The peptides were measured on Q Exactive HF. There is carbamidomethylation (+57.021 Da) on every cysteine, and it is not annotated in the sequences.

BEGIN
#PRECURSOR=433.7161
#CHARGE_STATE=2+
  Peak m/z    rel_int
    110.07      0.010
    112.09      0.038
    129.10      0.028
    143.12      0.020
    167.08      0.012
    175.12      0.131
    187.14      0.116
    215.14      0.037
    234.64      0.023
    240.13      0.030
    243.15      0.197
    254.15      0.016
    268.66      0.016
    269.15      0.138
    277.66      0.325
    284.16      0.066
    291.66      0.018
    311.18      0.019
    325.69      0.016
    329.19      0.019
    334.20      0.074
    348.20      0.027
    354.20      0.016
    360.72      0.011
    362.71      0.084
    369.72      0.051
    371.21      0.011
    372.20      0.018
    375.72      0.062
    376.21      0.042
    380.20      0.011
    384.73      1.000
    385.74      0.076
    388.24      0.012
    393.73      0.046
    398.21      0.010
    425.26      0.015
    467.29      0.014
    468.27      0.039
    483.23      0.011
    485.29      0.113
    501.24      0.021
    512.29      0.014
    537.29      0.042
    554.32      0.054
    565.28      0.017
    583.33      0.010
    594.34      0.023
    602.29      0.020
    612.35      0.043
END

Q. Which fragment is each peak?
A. 175.12: y1, 388.24: y3, 485.29: y4, 243.15: y4²⁺, 215.14: b2, 371.21: y3-NH3, 467.29: y4-H2O, 468.27: y4-NH3, 234.64: y4-NH3²⁺, 554.32: y5-H3PO4, 277.66: y5-H3PO4²⁺, 334.20: y6-H3PO4²⁺, 284.16: b3-H3PO4, 594.34: b6-H3PO4, 187.14: a2, 384.73: precursor-H3PO4²⁺, 311.18: internal PGR, 112.09: immonium R-NH3

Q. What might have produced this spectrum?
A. TLS[+79.9663]PGRR
Confidence: confident, 99%
Runners-up: -

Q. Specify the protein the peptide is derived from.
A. Serine/threonine-protein kinase PRP4 homolog (PRP4K, Q13523), residues 385 to 391.